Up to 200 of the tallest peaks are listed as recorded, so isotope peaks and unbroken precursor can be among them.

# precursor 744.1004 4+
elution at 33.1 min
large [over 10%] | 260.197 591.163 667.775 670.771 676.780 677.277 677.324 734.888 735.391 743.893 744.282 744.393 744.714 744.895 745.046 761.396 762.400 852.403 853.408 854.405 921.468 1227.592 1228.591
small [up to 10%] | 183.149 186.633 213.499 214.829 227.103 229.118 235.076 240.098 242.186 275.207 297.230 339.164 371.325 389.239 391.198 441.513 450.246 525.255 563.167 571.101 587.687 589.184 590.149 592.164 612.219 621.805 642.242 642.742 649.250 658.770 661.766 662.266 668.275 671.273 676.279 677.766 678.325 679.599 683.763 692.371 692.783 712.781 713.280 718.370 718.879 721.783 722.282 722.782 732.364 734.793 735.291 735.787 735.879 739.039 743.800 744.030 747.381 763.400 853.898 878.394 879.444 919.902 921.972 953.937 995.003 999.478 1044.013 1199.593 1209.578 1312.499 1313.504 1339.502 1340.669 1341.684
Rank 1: GGPSGKFTFTSAEAGDHKIC[Carbamidomethyl]FTPSSSSGR
Probability: 0.60
Close rivals: none
Neutral mass: 2972.372 Da
Fragment annotation:
677.324 y7
732.364 b8
853.898 y16++
678.325 y7 isotope
879.444 b9
339.164 y7++
953.937 y18++
525.255 b11-H2O++

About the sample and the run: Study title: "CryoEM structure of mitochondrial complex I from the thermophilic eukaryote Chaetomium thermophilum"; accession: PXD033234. The biological source of the sample is Thermochaetoides thermophila. Conditions of this sample: material: purified mitochondrial complex I. Proteins were proteolysed with trypsin. Instrument and fragmentation method: Orbitrap Fusion Lumos, HCD.